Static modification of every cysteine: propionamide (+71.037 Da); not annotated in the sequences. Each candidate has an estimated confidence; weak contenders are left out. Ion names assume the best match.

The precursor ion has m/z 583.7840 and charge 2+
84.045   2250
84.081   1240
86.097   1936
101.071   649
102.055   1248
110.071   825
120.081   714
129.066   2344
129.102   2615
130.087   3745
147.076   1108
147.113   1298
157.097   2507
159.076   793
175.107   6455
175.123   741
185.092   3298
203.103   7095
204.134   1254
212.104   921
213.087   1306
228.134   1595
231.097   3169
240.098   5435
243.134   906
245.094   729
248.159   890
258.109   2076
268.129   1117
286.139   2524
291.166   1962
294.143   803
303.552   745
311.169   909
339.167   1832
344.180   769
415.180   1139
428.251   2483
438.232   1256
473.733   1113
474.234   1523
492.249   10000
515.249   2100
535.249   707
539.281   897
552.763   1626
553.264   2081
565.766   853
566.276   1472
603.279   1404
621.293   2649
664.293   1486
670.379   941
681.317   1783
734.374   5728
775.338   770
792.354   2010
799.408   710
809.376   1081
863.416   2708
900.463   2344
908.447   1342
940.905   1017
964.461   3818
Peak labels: 147.113 y1 +K, 248.159 y2 +T, 492.249 y4 +PM[+15.9949], 621.293 y5 +E, 734.374 y6 +L, 863.416 y7 +E, 964.461 y8 +T, 203.103 b2 +TT, 129.102 y1-18, 130.087 y1-17, 428.251 y4-64, 474.234 y4-18, 603.279 y5-18, 670.379 y6-64, 900.463 y8-64, 473.733 y8-18^2, 185.092 b2-18, 286.139 b3-18, 415.180 b4-18, 175.107 a2, 213.087 int TE-18, 231.097 int TE, 243.134 int EL, 245.094 int PM[+15.9949], 344.180 int TEL, 84.045 immonium E-18, 84.081 immonium K-17, 86.097 immonium L/I, 102.055 immonium E
Candidates:
#1 TTTELEPM[+15.9949]TK [99%]
Mods: oxidation on M8; Calculated mass: 1165.5537 Da; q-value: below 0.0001; Protein's organism: Bos taurus; Order taken from the database: P7-M8
Apparently also in the isolation window: EQVQQDFSGK/2 at m/z 583.28, with 204.134 y2, 258.109 b2, 291.166 y3, 438.232 y4, 553.264 y5, 681.317 y6, 809.376 y7, 908.447 y8

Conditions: In terms of species, the sample is from Bos taurus. Recorded for this sample: strain: German Holstein; material: kidney cortex and medulla; medium: total mixed ration, 15% crude protein. Digestion enzyme: trypsin. Spectra were acquired on Q Exactive HF.